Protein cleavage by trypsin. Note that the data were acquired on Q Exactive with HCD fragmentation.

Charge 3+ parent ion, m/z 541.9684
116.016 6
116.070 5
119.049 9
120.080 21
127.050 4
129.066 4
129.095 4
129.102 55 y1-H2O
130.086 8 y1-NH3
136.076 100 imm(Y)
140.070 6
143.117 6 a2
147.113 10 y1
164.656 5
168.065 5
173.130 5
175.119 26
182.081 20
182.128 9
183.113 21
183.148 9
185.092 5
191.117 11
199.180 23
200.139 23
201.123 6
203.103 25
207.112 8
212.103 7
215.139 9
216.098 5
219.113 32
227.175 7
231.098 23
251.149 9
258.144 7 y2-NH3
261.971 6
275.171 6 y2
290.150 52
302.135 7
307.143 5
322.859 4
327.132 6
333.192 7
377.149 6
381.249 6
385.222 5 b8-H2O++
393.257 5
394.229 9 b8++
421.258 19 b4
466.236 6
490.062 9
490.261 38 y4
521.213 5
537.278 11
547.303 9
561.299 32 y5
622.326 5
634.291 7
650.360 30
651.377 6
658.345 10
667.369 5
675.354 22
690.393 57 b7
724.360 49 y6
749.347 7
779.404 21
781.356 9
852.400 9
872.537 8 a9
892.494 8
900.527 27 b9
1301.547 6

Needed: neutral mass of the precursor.
1622.883 Da, found by subtracting 1.00728 from the m/z and multiplying the difference by 3.

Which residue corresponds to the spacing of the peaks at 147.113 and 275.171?
The separation is 128.058, consistent with glutamine (Q) at residue mass 128.059.

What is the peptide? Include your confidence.
AVLHPTAPLYASQQK
Assignment confidence: very strong, 99%

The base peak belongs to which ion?
m/z 136.076: imm(Y), the immonium ion of tyrosine.

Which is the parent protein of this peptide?
Mitochondrial Rho GTPase (TRIADDRAFT_34083, B3SDQ1, Trichoplax adhaerens), residues 165 to 179.